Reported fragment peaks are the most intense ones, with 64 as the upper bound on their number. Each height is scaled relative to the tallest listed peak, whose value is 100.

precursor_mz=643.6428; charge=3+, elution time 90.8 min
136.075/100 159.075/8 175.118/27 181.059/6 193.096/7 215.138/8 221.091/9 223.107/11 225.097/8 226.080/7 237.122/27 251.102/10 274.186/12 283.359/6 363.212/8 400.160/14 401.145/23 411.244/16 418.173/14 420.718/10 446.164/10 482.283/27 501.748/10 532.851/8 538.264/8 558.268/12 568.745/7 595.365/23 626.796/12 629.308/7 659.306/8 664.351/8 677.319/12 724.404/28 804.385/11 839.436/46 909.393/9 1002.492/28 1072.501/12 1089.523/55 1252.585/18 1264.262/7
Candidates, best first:
#1 QNGYLTYSYDELAHVR: 99%
Calculated mass: 1927.9064 Da
Bond coverage: 10 of 15
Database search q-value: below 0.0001
From protein: NADPH-dependent aldo-keto reductase (BATR1942_10100, A0ABM5LYE0)
Taxon: Bacillus atrophaeus
Precursor neutral mass: 1927.907 Da
Matched peaks: 175.12 -> y(1); 274.19 -> y(2); 411.24 -> y(3); 482.28 -> y(4); 595.37 -> y(5); 724.40 -> y(6); 839.44 -> y(7); 1002.49 -> y(8); 501.75 -> y(8)^2; 1089.52 -> y(9); 1252.59 -> y(10); 626.80 -> y(10)^2; 677.32 -> b(6); 1072.50 -> y(9)-17; 225.10 -> b(2)-18; 226.08 -> b(2)-17; 446.16 -> b(4)-17; 558.27 -> b(5)-18; 659.31 -> b(6)-18; 909.39 -> b(8)-18; 193.10 -> internal-GY-28; 215.14 -> internal-LT; 221.09 -> internal-GY; 223.11 -> internal-YS-28; 251.10 -> internal-YS; 136.08 -> imm(Y)

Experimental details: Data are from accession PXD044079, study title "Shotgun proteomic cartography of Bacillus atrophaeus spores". Organism(s): Bacillus atrophaeus ATCC 9372. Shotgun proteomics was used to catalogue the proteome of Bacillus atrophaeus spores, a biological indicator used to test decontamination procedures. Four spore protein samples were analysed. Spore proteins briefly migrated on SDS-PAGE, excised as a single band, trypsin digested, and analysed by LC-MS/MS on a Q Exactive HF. Experimental condition: strain: ATCC 9372; material: spores; extract: SDS-PAGE single band, trypsin digest. Proteolysis was carried out with trypsin. The mass spectrometer was Q Exactive HF.